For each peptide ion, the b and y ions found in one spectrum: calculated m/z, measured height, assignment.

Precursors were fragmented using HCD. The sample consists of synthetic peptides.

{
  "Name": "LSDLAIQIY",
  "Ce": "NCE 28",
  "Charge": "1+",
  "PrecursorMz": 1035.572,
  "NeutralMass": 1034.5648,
  "peak_mz": [182.0812,201.1234,295.1652,316.1503,423.2238,429.2344,500.2715,536.3079,613.3555,741.4141,854.4982],
  "relInt": [130,20,50,220,120,160,1000,50,410,420,160],
  "ion": ["y1","b2","y2","b3","y3","b4","b5","y4","b6","b7","b8"]
}

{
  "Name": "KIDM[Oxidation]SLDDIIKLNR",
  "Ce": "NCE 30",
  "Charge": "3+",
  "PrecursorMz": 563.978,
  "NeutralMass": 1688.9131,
  "peak_mz": [175.1190,242.1863,265.6741,289.1619,322.2161,357.2133,378.7581,402.2459,436.2716,467.7130,530.3409,591.2807,593.8431,643.4250,667.3608,724.8743,756.5090,781.4163,819.3917,934.4186,986.5629,1047.5027,1160.5868],
  "relInt": [133,133,200,133,267,67,333,533,333,133,1000,67,133,533,200,600,67,400,133,467,133,267,67],
  "ion": ["y1","b2","y4++","y2","y5++","b3","y6++","y3","y7++","b8++","y4","b5","y10++","y5","y11++","y12++","y6","y13++","b7","b8","y8","b9","b10"]
}

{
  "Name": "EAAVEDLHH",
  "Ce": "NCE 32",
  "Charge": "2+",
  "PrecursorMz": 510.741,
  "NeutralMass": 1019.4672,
  "peak_mz": [156.0768,201.0870,272.1241,293.1357,325.6483,371.1925,375.1825,406.2197,410.7010,433.2061,446.2196,521.2466,650.2892,749.3577,820.3948,891.4319],
  "relInt": [410,350,240,250,20,40,140,260,60,40,20,340,1000,370,380,30],
  "ion": ["y1","b2","b3","y2","y5++","b4","y6++","y3","y7++","b8++","y8++","y4","y5","y6","y7","y8"]
}

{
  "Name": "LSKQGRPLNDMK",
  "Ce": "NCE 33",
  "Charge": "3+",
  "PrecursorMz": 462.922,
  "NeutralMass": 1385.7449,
  "peak_mz": [147.1128,201.1234,278.1533,329.2183,335.7034,359.1836,393.1802,457.2769,465.7449,497.7932,507.2231,514.2984,529.7742,555.3067,593.8217,620.3073,620.8270,637.3377,670.3995,717.3600,767.4523,930.4825,1058.5411,1109.6062],
  "relInt": [490,110,1000,20,20,10,20,50,150,30,40,10,380,360,390,50,40,900,30,80,20,100,90,30],
  "ion": ["y1","b2","y2","b3","b6++","y6++","y3","b4","y8++","b9++","y4","b5","y9++","b10++","y10++","y5","b11++","y11++","b6","y6","b7","y8","y9","b10"]
}

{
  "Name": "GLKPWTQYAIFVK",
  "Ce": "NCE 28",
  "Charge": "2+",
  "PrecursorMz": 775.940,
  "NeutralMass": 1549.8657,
  "peak_mz": [147.1128,171.1128,246.1812,299.2078,393.2496,396.2605,626.8398,683.3875,690.8873,740.4341,868.4927,969.5404,1045.5465,1155.6198,1158.6306,1252.6725,1305.6990],
  "relInt": [70,10,50,20,70,20,170,20,290,20,20,70,20,60,60,1000,20],
  "ion": ["y1","b2","y2","b3","y3","b4","y10++","b6","y11++","y6","y7","y8","b9","y9","b10","y10","b11"]
}

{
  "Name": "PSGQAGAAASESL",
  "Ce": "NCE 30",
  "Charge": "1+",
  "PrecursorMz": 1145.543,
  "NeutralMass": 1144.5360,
  "peak_mz": [185.0921,242.1135,370.1721,435.2086,441.2092,498.2307,569.2678,640.3049,705.3414,711.3420,776.3785,798.3741,927.4166,961.4585,1014.4487],
  "relInt": [150,130,990,180,990,320,920,1000,150,990,220,360,320,190,200],
  "ion": ["b2","b3","b4","y4","b5","b6","b7","b8","y8","b9","y9","b10","b11","y11","b12"]
}

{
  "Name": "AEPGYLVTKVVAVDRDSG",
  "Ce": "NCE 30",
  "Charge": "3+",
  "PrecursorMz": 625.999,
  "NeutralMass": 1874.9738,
  "peak_mz": [163.0713,201.0870,324.6510,409.7038,434.1994,523.2855,549.2263,573.8093,623.3435,648.2947,679.8856,719.3318,761.4172,789.9279,818.4003,838.4543,917.4687,1045.5636,1058.5880,1146.6113,1245.6797],
  "relInt": [20,340,10,30,60,50,140,80,100,240,150,550,160,280,450,1000,200,70,10,110,50],
  "ion": ["y2","b2","y6++","y8++","y4","y10++","y5","y11++","y12++","y6","y13++","y7","y14++","y15++","y8","y16++","y9","y10","b10","y11","y12"]
}

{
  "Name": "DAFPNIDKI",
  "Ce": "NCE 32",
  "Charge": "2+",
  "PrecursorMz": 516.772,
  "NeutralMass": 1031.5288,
  "peak_mz": [132.1019,187.0713,260.1969,334.1397,350.2054,375.2238,423.7396,488.3079,602.3508,699.4036,846.4720],
  "relInt": [70,350,130,60,390,120,110,100,140,1000,130],
  "ion": ["y1","b2","y2","b3","y6++","y3","y7++","y4","y5","y6","y7"]
}

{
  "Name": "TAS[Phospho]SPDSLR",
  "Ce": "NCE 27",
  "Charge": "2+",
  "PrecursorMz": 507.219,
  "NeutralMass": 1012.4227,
  "peak_mz": [173.0921,175.1190,288.2030,294.1610,340.0904,375.2350,490.2620,587.3148,674.3468,841.3452,912.3823],
  "relInt": [540,100,30,280,80,100,80,1000,300,590,30],
  "ion": ["b2","y1","y2","y5++","b3","y3","y4","y5","y6","y7","y8"]
}

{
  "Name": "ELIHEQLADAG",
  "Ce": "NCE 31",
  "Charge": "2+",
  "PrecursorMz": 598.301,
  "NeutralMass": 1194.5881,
  "peak_mz": [147.0764,243.1339,262.1034,333.1405,375.6927,432.2347,467.7533,493.2769,525.2667,622.3195,750.3781,863.4622,934.4993,953.4687,1049.5262],
  "relInt": [840,220,230,50,190,200,90,170,290,280,880,630,430,110,1000],
  "ion": ["y2","b2","y3","y4","b6++","b7++","b8++","b4","b9++","b5","b6","b7","b8","y9","b9"]
}

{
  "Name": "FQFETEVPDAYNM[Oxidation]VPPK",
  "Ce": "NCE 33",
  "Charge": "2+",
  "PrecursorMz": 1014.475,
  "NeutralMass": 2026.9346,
  "peak_mz": [147.1128,244.1656,276.1343,341.2183,423.2027,440.2867,552.2453,574.2762,587.3221,653.2930,701.3651,782.3356,864.4284,881.4039,935.4655,1050.4924,1147.5452,1246.6136,1375.6562,1476.7039,1605.7465,1752.8149],
  "relInt": [50,180,910,1000,190,60,90,10,30,50,50,70,60,30,90,20,650,90,40,40,20,20],
  "ion": ["y1","y2","b2","y3","b3","y4","b4","y10++","y5","b5","y6","b6","y7","b7","y8","y9","y10","y11","y12","y13","y14","y15"]
}

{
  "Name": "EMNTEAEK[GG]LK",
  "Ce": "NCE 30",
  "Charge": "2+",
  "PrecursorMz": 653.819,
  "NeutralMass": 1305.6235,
  "peak_mz": [147.1128,260.1969,261.0904,375.1333,466.7560,476.1810,502.3347,523.7775,589.2977,631.3774,702.4145,831.4570,932.5048,1046.5476],
  "relInt": [210,150,210,80,90,50,280,70,30,390,1000,750,570,680],
  "ion": ["y1","y2","b2","b3","y7++","b4","y3","y8++","y9++","y4","y5","y6","y7","y8"]
}

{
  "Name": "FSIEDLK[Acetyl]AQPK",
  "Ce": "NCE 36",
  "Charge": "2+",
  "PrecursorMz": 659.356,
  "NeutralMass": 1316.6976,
  "peak_mz": [147.1128,235.1077,244.1656,348.1918,363.7291,372.2242,443.2613,477.2344,592.2613,613.3668,726.4509,841.4778,970.5204,1083.6045,1170.6365],
  "relInt": [120,530,1000,20,10,160,520,40,40,510,430,750,1000,240,160],
  "ion": ["y1","b2","y2","b3","y6++","y3","y4","b4","b5","y5","y6","y7","y8","y9","y10"]
}

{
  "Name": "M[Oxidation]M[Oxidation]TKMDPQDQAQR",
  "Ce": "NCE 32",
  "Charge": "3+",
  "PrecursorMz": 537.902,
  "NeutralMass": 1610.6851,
  "peak_mz": [175.1190,295.0781,303.1775,374.2146,385.6477,396.1258,421.7094,434.1741,479.2229,498.2034,502.2732,524.2207,555.7169,608.7906,617.3002,655.2612,659.3145,732.8322,745.3588,770.2881,842.4115,957.4385,1088.4789],
  "relInt": [130,100,100,310,120,30,690,80,10,50,450,20,60,10,1000,60,80,50,220,350,330,40,10],
  "ion": ["y1","b2","y2","y3","b6++","b3","y7++","b7++","y8++","b8++","y4","b4","b9++","y10++","y5","b5","y11++","y12++","y6","b6","y7","y8","y9"]
}